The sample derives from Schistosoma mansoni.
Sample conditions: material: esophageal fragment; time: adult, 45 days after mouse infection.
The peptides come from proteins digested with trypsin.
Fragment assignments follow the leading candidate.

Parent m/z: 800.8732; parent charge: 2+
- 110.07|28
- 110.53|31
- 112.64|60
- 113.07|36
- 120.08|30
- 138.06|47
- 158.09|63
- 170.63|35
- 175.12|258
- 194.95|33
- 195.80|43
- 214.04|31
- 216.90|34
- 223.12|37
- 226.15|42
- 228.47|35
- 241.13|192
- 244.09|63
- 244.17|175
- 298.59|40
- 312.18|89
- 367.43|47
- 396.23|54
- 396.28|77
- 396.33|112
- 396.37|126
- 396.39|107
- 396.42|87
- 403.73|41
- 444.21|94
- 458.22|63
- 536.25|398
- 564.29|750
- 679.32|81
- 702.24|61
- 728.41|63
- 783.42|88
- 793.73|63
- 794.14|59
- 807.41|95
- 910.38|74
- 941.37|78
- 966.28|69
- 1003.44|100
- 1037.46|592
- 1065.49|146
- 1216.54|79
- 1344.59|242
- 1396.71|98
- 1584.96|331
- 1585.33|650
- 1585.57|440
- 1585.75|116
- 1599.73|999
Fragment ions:
- imm(F), 120.08
- y1-NH3, 158.09
- y1, 175.12
- b2-NH3, 241.13
- b4, 536.25
- y4, 564.29
- y5, 679.32
- y6, 807.41
- b8, 1037.46
- y8, 1065.49
Top hit: TRYDEEKDFNQR [fairly confident, 90%]
Modifications: none; Calculated mass: 1599.7277 Da; Precursor error: +2.6 ppm; Matched intensity: 33%; Protein's organism: Schistosoma mansoni; Order not shown by the fragments: T1-D4, F9-Q11